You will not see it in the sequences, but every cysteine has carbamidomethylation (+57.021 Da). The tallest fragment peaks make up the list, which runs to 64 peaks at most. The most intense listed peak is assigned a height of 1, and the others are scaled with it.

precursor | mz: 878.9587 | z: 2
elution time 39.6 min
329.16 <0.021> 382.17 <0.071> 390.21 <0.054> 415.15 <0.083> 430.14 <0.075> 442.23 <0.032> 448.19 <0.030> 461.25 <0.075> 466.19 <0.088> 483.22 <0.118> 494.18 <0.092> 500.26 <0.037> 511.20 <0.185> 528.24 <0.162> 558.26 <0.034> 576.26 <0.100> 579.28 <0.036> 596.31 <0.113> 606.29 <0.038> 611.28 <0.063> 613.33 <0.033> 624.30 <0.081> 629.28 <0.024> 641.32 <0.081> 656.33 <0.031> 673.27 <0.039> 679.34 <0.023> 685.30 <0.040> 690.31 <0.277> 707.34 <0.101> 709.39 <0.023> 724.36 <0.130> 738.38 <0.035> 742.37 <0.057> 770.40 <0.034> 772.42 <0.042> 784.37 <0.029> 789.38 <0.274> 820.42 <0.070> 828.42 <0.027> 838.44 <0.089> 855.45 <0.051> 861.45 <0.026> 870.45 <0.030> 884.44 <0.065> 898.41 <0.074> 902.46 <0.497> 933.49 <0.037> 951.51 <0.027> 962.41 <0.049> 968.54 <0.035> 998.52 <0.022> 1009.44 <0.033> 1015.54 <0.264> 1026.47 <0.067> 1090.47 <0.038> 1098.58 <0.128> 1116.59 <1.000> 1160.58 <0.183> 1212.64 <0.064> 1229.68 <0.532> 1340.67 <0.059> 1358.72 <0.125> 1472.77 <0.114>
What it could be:
  IGNNEITILVNDAEKN	99%
Modified residues: none
Chemical formula: C74H125N21O28
Calculated mass: 1755.9003 Da
Precursor error: +1.5 ppm
Share of listed intensity explained: 67%
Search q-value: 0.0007
Source protein: ATP synthase epsilon chain, chloroplastic (atpE, P09468)
Neutral mass: 1755.903 Da
Specificity: one end was not made by the enzyme
Order not fixed by the main ion series: I1-N3, D12-N16
Marked peaks: 382.17 -> b4-NH3 | 442.23 -> internal LVND | 528.24 -> b5 | 558.26 -> y5-H2O | 576.26 -> y5 | 613.33 -> a6 | 624.30 -> b6-NH3 | 641.32 -> b6 | 673.27 -> y6-NH3 | 690.31 -> y6 | 724.36 -> b7-H2O | 742.37 -> b7 | 789.38 -> y7 | 838.44 -> b8-NH3 | 855.45 -> b8 | 870.45 -> p-NH3++ | 884.44 -> y8-H2O | 902.46 -> y8 | 951.51 -> b9-NH3 | 968.54 -> b9 | 998.52 -> y9-NH3 | 1015.54 -> y9 | 1098.58 -> y10-H2O | 1116.59 -> y10 | 1212.64 -> y11-NH3 | 1229.68 -> y11 | 1358.72 -> y12 | 1472.77 -> y13

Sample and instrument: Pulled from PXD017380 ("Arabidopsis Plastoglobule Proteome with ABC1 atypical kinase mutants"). Origin (species): Arabidopsis thaliana. The sample: strain: Col-0; time: 2.5 weeks growth; medium: soil, 16 hour photoperiod. enzyme=trypsin. Acquisition instrument: Q Exactive.